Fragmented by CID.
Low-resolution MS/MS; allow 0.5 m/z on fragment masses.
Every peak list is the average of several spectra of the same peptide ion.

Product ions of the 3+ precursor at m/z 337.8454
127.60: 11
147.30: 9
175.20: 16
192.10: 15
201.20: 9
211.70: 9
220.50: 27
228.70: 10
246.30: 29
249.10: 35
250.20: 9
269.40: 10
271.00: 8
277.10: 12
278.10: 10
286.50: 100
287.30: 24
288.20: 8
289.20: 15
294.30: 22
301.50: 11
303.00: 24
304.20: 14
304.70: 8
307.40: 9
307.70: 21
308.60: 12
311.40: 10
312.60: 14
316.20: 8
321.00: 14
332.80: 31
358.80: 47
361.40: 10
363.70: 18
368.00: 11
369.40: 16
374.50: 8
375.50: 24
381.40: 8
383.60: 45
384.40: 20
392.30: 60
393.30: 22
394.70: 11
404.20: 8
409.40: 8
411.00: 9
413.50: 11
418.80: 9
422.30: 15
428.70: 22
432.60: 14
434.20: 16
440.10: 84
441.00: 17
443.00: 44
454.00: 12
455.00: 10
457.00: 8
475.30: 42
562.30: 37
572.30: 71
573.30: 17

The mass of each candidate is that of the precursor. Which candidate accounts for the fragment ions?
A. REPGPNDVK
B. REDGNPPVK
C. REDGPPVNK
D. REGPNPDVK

A, namely REPGPNDVK.

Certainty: confident
Fragment assignments: 286.50 is y5(2+) or b2, 440.10 is b4, 572.30 is y5, 383.60 is b7(2+), 475.30 is y4, 246.30 is y2, 441.00 is b4+i, 573.30 is y5+i, 361.40 is y3, 269.40 is b5(2+), 147.30 is y1